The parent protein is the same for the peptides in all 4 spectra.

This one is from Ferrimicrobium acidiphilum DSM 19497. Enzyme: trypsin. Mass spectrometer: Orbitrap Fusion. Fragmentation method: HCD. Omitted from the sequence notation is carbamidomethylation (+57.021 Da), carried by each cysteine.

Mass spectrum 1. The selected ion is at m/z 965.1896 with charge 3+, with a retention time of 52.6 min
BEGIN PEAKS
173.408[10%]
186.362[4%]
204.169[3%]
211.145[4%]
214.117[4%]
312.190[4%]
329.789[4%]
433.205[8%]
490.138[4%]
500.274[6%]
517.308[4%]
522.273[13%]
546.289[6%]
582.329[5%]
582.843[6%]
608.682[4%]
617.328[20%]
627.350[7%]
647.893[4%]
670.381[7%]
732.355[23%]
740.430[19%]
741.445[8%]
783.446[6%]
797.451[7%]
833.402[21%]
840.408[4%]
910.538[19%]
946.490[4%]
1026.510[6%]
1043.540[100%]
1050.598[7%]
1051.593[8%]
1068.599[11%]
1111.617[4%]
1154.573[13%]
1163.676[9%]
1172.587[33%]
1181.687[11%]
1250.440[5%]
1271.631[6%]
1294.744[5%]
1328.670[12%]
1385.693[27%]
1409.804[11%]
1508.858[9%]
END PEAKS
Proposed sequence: LGQSQLLGLGTILDVGGVQ(deam)PLTN(deam)ALNDGK
Estimated confidence: confident
Assignments: 1043.54 = y10; 1172.59 = y11; 1385.69 = y14; 732.36 = y7; 833.40 = y8; 617.33 = y6; 740.43 = b7; 910.54 = b9; 522.27 = y10++; 1154.57 = y11-H2O; 1328.67 = y13; 1409.80 = b14; 1068.60 = b11; 1181.69 = b12; 1163.68 = b12-H2O; 1508.86 = b15; 1051.59 = b11-NH3; 433.21 = y4; 627.35 = b6; 1050.60 = b11-H2O; 797.45 = b8; 1026.51 = y10-NH3; 546.29 = y5; 946.49 = y9; 211.15 = int(PL); 312.19 = int(PLT)

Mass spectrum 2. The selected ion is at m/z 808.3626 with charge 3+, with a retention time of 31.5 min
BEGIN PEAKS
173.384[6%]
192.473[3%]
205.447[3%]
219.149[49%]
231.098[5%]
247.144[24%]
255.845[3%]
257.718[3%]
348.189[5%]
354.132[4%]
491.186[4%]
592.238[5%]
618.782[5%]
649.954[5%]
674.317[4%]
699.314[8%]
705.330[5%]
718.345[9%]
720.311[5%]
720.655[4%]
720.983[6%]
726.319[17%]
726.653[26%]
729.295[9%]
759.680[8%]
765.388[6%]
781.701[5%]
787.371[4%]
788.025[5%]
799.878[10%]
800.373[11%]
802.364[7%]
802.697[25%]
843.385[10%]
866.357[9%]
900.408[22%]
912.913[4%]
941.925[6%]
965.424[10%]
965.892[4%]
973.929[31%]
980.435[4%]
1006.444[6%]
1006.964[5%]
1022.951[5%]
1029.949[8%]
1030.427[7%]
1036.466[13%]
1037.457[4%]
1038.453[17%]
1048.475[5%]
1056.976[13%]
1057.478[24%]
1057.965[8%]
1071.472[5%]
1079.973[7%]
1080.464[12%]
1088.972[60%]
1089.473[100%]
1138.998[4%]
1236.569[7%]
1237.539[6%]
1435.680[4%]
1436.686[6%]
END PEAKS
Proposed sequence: FVTEM(ox)NSYAQSLGLHHTHYGD
Estimated confidence: confident
Assignments: 1089.47 = y19++ iso1; 1088.97 = y19++; 219.15 = a2; 973.93 = y17++; 726.65 = y19+++ iso1; 802.70 = parent-NH3+++; 247.14 = b2; 1057.48 = y19-CH4SO++ iso1; 900.41 = y16++; 1038.45 = y18++; 726.32 = y19+++; 1056.98 = y19-CH4SO++; 1036.47 = y9; 1080.46 = y19-NH3++; 800.37 = y14++ iso1; 965.42 = y17-NH3++; 799.88 = y14++; 843.39 = y15++; 729.30 = y6; 866.36 = y7; 718.35 = y13++; 1029.95 = y18-NH3++; 802.36 = parent-H2O+++; 1079.97 = y19-H2O++; 1236.57 = y11; 1436.69 = y13 iso1; 1006.44 = y18-CH4SO++; 941.93 = y17-CH4SO++; 618.78 = y11++; 720.31 = b6-H2O; 592.24 = y5; 231.10 = int(TE); 348.19 = b3; 491.19 = y4; 1435.68 = y13; 354.13 = y3; 674.32 = y12-NH3++

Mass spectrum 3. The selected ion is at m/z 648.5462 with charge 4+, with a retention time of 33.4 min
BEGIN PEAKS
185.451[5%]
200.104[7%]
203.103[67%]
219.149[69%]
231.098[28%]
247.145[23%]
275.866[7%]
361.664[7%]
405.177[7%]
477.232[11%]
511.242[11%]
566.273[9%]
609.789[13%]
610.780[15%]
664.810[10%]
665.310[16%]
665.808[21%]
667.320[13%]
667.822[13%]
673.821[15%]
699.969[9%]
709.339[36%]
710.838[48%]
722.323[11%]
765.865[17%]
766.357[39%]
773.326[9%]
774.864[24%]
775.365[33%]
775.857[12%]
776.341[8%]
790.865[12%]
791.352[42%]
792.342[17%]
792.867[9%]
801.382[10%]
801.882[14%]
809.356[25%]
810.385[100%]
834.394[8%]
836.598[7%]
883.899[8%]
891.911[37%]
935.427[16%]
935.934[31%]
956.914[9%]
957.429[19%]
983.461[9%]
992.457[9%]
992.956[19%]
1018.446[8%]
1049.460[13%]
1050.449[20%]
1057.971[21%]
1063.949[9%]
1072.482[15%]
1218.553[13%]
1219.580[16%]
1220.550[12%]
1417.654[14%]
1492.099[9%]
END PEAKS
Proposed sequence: FVTEMNSYAQSLGLHHTHYGDPS
Estimated confidence: confident
Assignments: 810.39 = y15++; 219.15 = a2; 203.10 = y2; 710.84 = y13++; 791.35 = b7-H2O; 766.36 = y14-NH3++; 891.91 = y16++; 775.37 = y14++ iso1; 935.93 = y17++ iso1; 231.10 = int(TE); 809.36 = b7; 774.86 = y14++; 247.15 = b2; 1057.97 = y19++; 1050.45 = y9; 992.96 = y18++ iso1; 765.87 = y14-H2O++; 935.43 = y17++; 610.78 = y11++; 801.88 = y15-NH3++; 1049.46 = y19-NH3++; 667.82 = y12++ iso1; 667.32 = y12++; 1220.55 = y11; 722.32 = b6; 477.23 = b4; 801.38 = y15-H2O++; 992.46 = y18++; 983.46 = y18-H2O++; 200.10 = int(AQ)

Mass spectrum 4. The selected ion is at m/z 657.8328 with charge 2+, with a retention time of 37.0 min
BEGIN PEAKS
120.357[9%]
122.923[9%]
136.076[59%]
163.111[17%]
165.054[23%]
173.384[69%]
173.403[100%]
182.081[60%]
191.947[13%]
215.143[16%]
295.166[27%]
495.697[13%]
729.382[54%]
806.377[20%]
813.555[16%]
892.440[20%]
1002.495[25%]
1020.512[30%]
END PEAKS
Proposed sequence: LTITNADYQIY
Estimated confidence: confident
Assignments: 182.08 = y1; 136.08 = Y immonium; 729.38 = b7; 1020.51 = b9; 295.17 = y2; 1002.50 = b9-H2O; 892.44 = b8; 215.14 = b2

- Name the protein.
  D-alanyl-D-alanine carboxypeptidase (FEAC_08450, A0A0D8FWD0).

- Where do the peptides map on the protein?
  LTITNADYQIY (130-140), FVTEMNSYAQSLGLHHTHYGD (191-211), FVTEMNSYAQSLGLHHTHYGDPS (191-213), LGQSQLLGLGTILDVGGVQPLTNALNDGK (289-317).

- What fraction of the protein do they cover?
  They cover 15% of the protein, 63 of its 421 residues.